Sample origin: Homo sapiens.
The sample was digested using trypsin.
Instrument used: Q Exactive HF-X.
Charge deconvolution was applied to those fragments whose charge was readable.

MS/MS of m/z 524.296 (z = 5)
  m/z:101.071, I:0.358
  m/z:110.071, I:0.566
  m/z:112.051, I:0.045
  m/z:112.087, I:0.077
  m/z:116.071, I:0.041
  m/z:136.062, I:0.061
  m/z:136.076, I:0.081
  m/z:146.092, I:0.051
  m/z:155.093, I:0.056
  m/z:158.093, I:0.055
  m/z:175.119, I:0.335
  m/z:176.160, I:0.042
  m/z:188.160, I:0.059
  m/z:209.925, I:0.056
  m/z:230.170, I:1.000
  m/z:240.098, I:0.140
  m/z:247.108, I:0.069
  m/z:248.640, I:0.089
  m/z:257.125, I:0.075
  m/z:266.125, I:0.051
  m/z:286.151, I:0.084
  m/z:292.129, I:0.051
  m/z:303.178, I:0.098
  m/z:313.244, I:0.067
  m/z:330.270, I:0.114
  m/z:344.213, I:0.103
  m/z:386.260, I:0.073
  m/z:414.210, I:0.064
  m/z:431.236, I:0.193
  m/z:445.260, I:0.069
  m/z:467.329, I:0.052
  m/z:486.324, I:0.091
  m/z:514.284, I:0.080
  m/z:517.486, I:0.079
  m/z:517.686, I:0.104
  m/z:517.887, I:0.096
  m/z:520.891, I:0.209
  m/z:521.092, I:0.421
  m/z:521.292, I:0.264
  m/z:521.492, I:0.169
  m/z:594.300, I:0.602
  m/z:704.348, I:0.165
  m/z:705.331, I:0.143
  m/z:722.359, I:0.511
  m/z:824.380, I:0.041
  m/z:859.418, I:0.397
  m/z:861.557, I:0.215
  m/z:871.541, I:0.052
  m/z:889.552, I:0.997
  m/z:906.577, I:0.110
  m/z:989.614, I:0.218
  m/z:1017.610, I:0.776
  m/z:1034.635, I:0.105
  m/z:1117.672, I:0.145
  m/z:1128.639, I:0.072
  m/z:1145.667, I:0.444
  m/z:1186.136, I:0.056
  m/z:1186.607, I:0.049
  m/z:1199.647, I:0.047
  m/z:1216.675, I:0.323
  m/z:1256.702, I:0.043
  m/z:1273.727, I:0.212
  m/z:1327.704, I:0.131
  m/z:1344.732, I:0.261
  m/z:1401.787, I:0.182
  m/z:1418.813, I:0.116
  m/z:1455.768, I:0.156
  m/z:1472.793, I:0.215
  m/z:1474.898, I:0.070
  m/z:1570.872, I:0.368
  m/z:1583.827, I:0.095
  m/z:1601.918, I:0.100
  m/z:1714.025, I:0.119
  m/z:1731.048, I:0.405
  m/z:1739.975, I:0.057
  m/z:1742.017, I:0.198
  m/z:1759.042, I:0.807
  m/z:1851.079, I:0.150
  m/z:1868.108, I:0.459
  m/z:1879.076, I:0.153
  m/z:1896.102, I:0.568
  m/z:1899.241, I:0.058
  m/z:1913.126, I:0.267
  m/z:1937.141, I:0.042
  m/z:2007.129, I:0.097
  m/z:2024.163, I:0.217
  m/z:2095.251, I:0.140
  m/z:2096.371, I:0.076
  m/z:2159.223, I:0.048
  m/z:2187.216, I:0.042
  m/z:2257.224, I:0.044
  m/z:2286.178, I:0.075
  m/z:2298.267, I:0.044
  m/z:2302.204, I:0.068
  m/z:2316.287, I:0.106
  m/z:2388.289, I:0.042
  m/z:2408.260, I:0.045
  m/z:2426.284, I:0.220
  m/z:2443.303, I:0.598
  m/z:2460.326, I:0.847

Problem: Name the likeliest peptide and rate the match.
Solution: [TMT6plex]-NTSK[TMT6plex]QQQQK[TMT6plex]HQYQQR
Confidence in the match: 99%

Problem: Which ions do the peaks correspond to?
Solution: 230.170 -> intact tag; 889.552 -> b4; 1759.042 -> b9; 1017.610 -> b5; 594.300 -> y4; 1896.102 -> b10; 110.071 -> immonium H; 722.359 -> y5; 1868.108 -> a10; 1145.667 -> b6; 521.092 -> parent-NH3^5 iso1; 1731.048 -> a9; 859.418 -> y6; 101.071 -> immonium Q; 175.119 -> y1; 1216.675 -> y7; 521.292 -> parent-NH3^5 iso2; 1344.732 -> y8; 989.614 -> a5; 2024.163 -> b11; 1472.793 -> y9; 861.557 -> a4; 1273.727 -> b7; 520.891 -> parent-NH3^5; 1742.017 -> b9-NH3; 431.236 -> y3; 1401.787 -> b8; 521.492 -> parent-NH3^5 iso3; 1455.768 -> y9-NH3; 1879.076 -> b10-NH3; 1117.672 -> a6; 705.331 -> y5-NH3; 1327.704 -> y8-NH3; 344.213 -> b1; 303.178 -> y2; 2007.129 -> b11-NH3; 1583.827 -> y10-NH3; 486.324 -> internal-K[TMT6plex]Q; 286.151 -> y2-NH3; 136.076 -> immonium Y; 514.284 -> b3-H2O; 112.087 -> immonium R-NH3; 257.125 -> internal-QQ; 1128.639 -> b6-NH3; 445.260 -> b2; 414.210 -> y3-NH3; 158.093 -> y1-NH3; 871.541 -> b4-H2O; 292.129 -> internal-QY; 266.125 -> internal-HQ; 2159.223 -> a12; 1199.647 -> y7-NH3; 2298.267 -> b13-NH3; 2257.224 -> y14-NH3; 1256.702 -> b7-NH3; 2187.216 -> b12

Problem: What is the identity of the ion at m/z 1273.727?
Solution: The ion b7 accounts for m/z 1273.727: the first 7 residues (NTSKQQQ), charge 1+.